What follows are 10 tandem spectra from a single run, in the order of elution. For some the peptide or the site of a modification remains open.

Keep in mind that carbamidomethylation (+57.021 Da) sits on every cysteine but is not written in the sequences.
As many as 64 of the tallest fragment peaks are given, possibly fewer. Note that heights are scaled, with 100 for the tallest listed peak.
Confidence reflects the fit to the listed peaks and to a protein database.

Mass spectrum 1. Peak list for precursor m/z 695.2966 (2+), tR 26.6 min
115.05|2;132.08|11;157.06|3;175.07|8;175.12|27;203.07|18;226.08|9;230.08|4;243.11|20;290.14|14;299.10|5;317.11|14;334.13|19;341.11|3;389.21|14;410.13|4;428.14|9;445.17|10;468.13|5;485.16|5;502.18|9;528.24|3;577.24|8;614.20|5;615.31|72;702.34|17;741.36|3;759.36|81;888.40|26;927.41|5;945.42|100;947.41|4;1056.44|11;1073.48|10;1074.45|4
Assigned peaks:
| m/z | ion |
|---|---|
| 175.12 | y1 +R |
| 290.14 | y2 +D |
| 389.21 | y3 +V |
| 615.31 | y5 +PE |
| 702.34 | y6 +S |
| 759.36 | y7 +G |
| 888.40 | y8 +E |
| 945.42 | y9 +G |
| 1073.48 | y10 +Q |
| 203.07 | b2 +SD |
| 317.11 | b3 +N |
| 445.17 | b4 +Q |
| 502.18 | b5 +G |
| 927.41 | y9-H2O |
| 528.24 | y10-H2O++ |
| 299.10 | b3-H2O |
| 428.14 | b4-NH3 |
| 485.16 | b5-NH3 |
| 614.20 | b6-NH3 |
| 175.07 | a2 |
| 230.08 | internal DN |
| 243.11 | internal NQ |
Peptide call: SDNQGEGSPEVDR, firm, 99%
PTMs: none; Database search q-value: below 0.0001; Measured neutral mass: 1388.579 Da; Order not fixed by the main ion series: S1-D2, P9-E10

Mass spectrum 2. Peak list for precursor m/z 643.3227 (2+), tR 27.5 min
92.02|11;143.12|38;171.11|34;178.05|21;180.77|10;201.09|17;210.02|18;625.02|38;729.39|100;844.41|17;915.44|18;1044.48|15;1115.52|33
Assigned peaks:
| m/z | ion |
|---|---|
| 729.39 | y6 |
| 844.41 | y7 +D |
| 915.44 | y8 +A |
| 1044.48 | y9 +E |
| 1115.52 | y10 +A |
| 171.11 | b2 +AV |
| 143.12 | a2 |
| 201.09 | internal AE |
Peptide call: AVAEADPEVTQR, good, 90%
PTMs: none; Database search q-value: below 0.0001; Measured neutral mass: 1284.631 Da; Order not fixed by the main ion series: A1-V2, P7-R12

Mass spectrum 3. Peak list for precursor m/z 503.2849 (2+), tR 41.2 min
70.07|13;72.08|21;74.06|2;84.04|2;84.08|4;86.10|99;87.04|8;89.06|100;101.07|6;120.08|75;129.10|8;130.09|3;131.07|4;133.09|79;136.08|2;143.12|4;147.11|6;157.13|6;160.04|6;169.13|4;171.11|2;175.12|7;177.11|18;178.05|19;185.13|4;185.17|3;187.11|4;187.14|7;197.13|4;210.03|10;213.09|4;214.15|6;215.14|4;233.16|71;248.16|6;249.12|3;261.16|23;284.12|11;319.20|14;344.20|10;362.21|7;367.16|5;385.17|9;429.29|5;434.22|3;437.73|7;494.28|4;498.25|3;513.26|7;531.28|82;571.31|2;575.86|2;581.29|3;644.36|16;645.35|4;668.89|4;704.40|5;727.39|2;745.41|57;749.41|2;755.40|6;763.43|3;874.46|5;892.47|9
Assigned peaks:
| m/z | ion |
|---|---|
| 147.11 | y1 +K |
| 248.16 | y2 +T |
| 319.20 | y3 +A |
| 434.22 | y4 +D |
| 531.28 | y5 +P |
| 644.36 | y6 +L |
| 745.41 | y7 +T |
| 892.47 | y8 +F |
| 261.16 | b2 +LF |
| 362.21 | b3 +T |
| 129.10 | y1-H2O |
| 130.09 | y1-NH3 |
| 513.26 | y5-H2O |
| 874.46 | y8-H2O |
| 437.73 | y8-H2O++ |
| 344.20 | b3-H2O |
| 233.16 | a2 |
| 494.28 | precursor-H2O++ |
| 187.14 | internal TL-CO |
| 197.13 | internal TL-H2O |
| 213.09 | internal PD |
| 215.14 | internal TL |
| 249.12 | internal FT |
| 284.12 | internal PDA |
| 385.17 | internal PDAT |
| 70.07 | P immonium |
| 74.06 | T immonium |
| 84.08 | K-NH3 immonium |
| 86.10 | L/I immonium |
| 120.08 | F immonium |
Peptide call: LFTLPDATK, firm, 99%
PTMs: none; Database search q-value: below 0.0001; Measured neutral mass: 1004.555 Da; Order not fixed by the main ion series: none

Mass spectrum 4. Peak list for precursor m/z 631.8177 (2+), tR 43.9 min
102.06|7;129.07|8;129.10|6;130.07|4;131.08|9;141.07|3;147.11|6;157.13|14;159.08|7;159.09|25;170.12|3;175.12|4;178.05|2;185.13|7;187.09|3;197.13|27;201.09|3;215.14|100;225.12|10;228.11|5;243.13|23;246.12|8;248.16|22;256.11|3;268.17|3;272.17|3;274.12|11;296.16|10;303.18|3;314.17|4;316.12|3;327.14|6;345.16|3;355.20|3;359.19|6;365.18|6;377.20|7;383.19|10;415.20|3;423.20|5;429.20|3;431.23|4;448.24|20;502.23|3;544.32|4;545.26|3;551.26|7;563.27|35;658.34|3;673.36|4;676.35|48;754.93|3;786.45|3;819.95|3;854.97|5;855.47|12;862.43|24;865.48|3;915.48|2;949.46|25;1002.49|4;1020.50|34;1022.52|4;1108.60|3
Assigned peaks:
| m/z | ion |
|---|---|
| 147.11 | y1 +K |
| 248.16 | y2 +T |
| 377.20 | y3 +E |
| 448.24 | y4 +A |
| 563.27 | y5 +D |
| 676.35 | y6 +L |
| 862.43 | y7 +W |
| 949.46 | y8 +S |
| 1020.50 | y9 +A |
| 243.13 | b2 +EI |
| 314.17 | b3 +A |
| 129.10 | y1-H2O |
| 359.19 | y3-H2O |
| 545.26 | y5-H2O |
| 658.34 | y6-H2O |
| 423.20 | y7-NH3++ |
| 1002.49 | y9-H2O |
| 225.12 | b2-H2O |
| 296.16 | b3-H2O |
| 383.19 | b4-H2O |
| 102.06 | a1 |
| 215.14 | a2 |
| 131.08 | internal AS-CO |
| 141.07 | internal AS-H2O |
| 159.08 | internal AS |
| 201.09 | internal AE |
| 246.12 | internal SW-CO |
| 256.11 | internal SW-H2O |
| 274.12 | internal SW |
| 316.12 | internal DAE |
| 327.14 | internal ASW-H2O |
| 345.16 | internal ASW |
| 415.20 | internal WLD |
| 429.20 | internal LDAE |
| 502.23 | internal SWLD |
| 159.09 | W immonium |
Peptide call: EIASWLDAETK, firm, 99%
PTMs: none; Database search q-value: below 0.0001; Measured neutral mass: 1261.621 Da; Order not fixed by the main ion series: E1-I2
Probable second peptide in the scan: ALAEGRPAVLEIELQGAR (3+, m/z 631.69): y1 175.12, b2 185.13, y3 303.18, y4 431.23, y5 544.32, y6 673.36, y7 786.45, b9 865.48

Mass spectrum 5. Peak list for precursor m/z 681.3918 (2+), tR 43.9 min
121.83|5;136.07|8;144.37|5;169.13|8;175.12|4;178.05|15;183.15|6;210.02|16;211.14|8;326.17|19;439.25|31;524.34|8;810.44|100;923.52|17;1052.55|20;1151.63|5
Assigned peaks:
| m/z | ion |
|---|---|
| 175.12 | y1 +R |
| 810.44 | y8 |
| 923.52 | y9 +L |
| 1151.63 | y11 +VE |
| 211.14 | b2 +LP |
| 439.25 | b4 +VE |
| 183.15 | a2 |
| 326.17 | internal PVE |
Peptide call: LPVELPEAPVAAR, good, 90%
PTMs: none; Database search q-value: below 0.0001; Measured neutral mass: 1360.769 Da; Order not fixed by the main ion series: L1-P2, V3-E4, P6-A12

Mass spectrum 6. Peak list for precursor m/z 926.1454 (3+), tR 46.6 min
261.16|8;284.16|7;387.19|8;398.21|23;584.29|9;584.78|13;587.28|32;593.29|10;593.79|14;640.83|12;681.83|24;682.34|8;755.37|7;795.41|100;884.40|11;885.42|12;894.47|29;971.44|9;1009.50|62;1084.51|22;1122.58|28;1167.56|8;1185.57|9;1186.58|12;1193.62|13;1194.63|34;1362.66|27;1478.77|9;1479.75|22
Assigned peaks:
| m/z | ion |
|---|---|
| 795.41 | y7 |
| 398.21 | y7++ |
| 894.47 | y8 +V |
| 1009.50 | y9 +D |
| 1122.58 | y10 +I |
| 1193.62 | y11 +A |
| 1478.77 | y14 +GDL |
| 587.28 | b5 |
| 755.37 | b7 +PA |
| 884.40 | b8 +E |
| 971.44 | b9 +S |
| 1084.51 | b10 +L |
| 1185.57 | b11 +T |
| 593.29 | b11++ |
| 1167.56 | b11-H2O |
| 584.29 | b11-H2O++ |
| 584.78 | b11-NH3++ |
| 640.83 | b12-H2O++ |
| 593.79 | b11++ M+1 |
| 1186.58 | b11 M+1 |
Peptide call: RTEAEPAESLTIGDLAIDVPGHEVTR, good, 90%
PTMs: none; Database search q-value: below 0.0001; Measured neutral mass: 2775.414 Da; Order not fixed by the main ion series: R1-E5, P6-A7, G13-L15, P20-R26

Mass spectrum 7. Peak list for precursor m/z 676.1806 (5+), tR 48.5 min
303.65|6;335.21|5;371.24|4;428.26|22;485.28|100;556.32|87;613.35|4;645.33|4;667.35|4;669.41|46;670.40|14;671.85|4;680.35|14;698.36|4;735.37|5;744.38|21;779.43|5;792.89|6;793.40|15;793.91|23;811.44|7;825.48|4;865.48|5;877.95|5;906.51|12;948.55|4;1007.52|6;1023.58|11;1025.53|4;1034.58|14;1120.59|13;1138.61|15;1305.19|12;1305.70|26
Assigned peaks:
| m/z | ion |
|---|---|
| 371.24 | y3 +PVR |
| 485.28 | y5 +GG |
| 556.32 | y6 +A |
| 669.41 | y7 +I |
| 335.21 | y7++ |
| 825.48 | y9 +GV |
| 428.26 | b5 |
| 680.35 | b14++ |
| 744.38 | b16++ +AG |
| 793.91 | b17++ +V |
| 1034.58 | b21++ |
| 1305.19 | b28++ |
| 735.37 | b16-H2O++ |
| 1305.70 | b28++ M+1 |
Peptide call: VGGTIPHPITGEEAAGVVLLRPASAGTGVIAGGPVR, good, 90%
PTMs: none; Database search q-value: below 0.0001; Measured neutral mass: 3375.867 Da; Order not fixed by the main ion series: V1-I5, P6-A14, A15-G16, V18-R21, P22-T27, P34-R36

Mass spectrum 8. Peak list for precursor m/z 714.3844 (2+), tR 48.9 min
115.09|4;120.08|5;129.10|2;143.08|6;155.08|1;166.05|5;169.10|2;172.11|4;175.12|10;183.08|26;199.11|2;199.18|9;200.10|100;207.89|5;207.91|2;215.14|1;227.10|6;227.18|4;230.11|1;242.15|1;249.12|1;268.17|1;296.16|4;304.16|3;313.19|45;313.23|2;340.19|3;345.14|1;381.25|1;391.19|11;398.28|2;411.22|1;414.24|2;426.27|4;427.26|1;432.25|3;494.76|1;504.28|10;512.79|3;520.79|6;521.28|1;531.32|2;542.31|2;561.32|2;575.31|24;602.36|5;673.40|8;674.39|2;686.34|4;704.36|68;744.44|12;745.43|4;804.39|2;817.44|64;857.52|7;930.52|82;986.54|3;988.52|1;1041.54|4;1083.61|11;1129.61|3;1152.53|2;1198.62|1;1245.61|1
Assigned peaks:
| m/z | ion |
|---|---|
| 175.12 | y1 +R |
| 432.25 | y4 +SAV |
| 531.32 | y5 +V |
| 602.36 | y6 +A |
| 673.40 | y7 +A |
| 744.44 | y8 +A |
| 857.52 | y9 +L |
| 986.54 | y10 +E |
| 1083.61 | y11 +P |
| 542.31 | y11++ |
| 1198.62 | y12 +D |
| 143.08 | b2 +AA |
| 230.11 | b3 +S |
| 345.14 | b4 +D |
| 414.24 | y4-H2O |
| 115.09 | a2 |
Peptide call: AASDPELAAAVSAVR, good, 90%
PTMs: none; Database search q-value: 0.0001; Measured neutral mass: 1426.754 Da; Order not fixed by the main ion series: S12-V14

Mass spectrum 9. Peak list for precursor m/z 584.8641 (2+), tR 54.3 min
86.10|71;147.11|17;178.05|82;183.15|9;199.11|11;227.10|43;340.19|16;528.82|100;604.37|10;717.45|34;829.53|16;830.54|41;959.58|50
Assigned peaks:
| m/z | ion |
|---|---|
| 147.11 | y1 +K |
| 829.53 | y7 |
| 340.19 | b3 +LPE |
| 183.15 | a2 |
| 86.10 | L/I immonium |
Peptide call: LPELITELIK, tentative, 60%
Measured neutral mass: 1167.714 Da

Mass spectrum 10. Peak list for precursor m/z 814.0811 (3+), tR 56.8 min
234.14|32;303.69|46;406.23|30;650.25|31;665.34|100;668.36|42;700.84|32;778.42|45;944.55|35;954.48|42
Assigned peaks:
| m/z | ion |
|---|---|
| 234.14 | y2 +SK |
| 406.23 | y4 +TA |
| 665.34 | y7 +SAT |
| 778.42 | y8 +L |
Peptide call: QAAGAVVAYLDEETMLLSATTASK, tentative, 60%
Measured neutral mass: 2439.221 Da

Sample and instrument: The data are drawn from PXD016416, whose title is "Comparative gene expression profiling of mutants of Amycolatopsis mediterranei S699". The sample under study is from Amycolatopsis mediterranei S699. Sample conditions: material: cells. The peptides result from digestion with trypsin. Analysis was carried out on Q Exactive.